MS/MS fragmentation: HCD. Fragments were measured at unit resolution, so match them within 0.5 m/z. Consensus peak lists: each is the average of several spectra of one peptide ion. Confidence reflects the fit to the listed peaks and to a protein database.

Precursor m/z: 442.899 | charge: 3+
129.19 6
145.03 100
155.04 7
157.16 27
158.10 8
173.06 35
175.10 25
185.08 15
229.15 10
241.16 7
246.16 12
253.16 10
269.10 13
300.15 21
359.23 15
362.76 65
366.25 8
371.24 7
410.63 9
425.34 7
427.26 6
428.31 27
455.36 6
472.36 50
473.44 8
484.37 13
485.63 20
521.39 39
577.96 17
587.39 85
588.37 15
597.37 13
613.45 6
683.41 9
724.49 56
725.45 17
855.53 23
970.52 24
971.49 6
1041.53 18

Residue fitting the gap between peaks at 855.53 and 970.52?
Difference 114.99, in line with aspartate (D) (residue mass 115.03).

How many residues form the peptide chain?
Residue count: 12.

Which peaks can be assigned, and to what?
175.10: y1 +R
246.16: y2 +A
359.23: y3 +L
472.36: y4 +L
587.39: y5 +D
724.49: y6 +H
362.76: y6++
855.53: y7 +M
970.52: y8 +D
485.63: y8++
1041.53: y9 +A
521.39: y9++
577.96: y10++ +L
613.45: y11++ +A
173.06: b2 +TA
157.16: y1-H2O
229.15: y2-NH3
455.36: y4-NH3
155.04: b2-H2O
145.03: a2
428.31: y7++ or b8++
473.44: y4 M+1
588.37: y5 M+1
725.45: y6 M+1
971.49: y8 M+1

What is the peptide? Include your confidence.
TALADMHDLLAR (confidence 99%)

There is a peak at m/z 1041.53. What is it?
m/z 1041.53 is identified as y9, representing the last 9 residues (ADMHDLLAR), charge 1+.

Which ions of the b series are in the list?
b2.